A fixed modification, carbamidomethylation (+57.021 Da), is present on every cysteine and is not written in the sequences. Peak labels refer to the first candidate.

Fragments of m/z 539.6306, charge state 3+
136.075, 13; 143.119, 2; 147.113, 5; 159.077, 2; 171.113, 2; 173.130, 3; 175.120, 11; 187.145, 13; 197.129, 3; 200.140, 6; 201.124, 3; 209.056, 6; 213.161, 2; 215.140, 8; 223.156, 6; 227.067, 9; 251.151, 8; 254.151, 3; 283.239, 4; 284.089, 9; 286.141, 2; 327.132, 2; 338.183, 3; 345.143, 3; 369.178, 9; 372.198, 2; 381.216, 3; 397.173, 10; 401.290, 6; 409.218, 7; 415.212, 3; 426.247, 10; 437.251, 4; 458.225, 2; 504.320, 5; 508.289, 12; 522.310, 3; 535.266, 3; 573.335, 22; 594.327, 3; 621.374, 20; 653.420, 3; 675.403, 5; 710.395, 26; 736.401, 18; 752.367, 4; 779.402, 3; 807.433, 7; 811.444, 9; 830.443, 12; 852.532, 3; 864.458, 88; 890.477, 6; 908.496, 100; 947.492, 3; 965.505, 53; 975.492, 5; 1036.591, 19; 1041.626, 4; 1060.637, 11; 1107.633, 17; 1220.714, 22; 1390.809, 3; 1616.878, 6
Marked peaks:
175.120: y1
401.290: y3
573.335: y5
710.395: y6
811.444: y7
908.496: y8
1036.591: y9
1107.633: y10
1220.714: y11
1390.809: y13
227.067: b2
284.089: b3
397.173: b4
209.056: b2-18
369.178: a4
1616.878: p
143.119: GL-28 internal
171.113: GL internal
200.140: AK internal
286.141: GDI internal
381.216: N(-nh3)GLL internal
Best hit: EN(-nh3)GLLAKPTHGDIIR
Match confidence: moderate, 75%
Neutral mass: 1615.870 Da

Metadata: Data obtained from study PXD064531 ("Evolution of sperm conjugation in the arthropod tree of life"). The sample: organism: Cuerna striata; material: spermatostyles (pooled from several males); extract: SDS-PAGE gel slice, in-gel tryptic digest; fraction: gel slice 4. The protease here was trypsin. Which instrument? Orbitrap Fusion Lumos.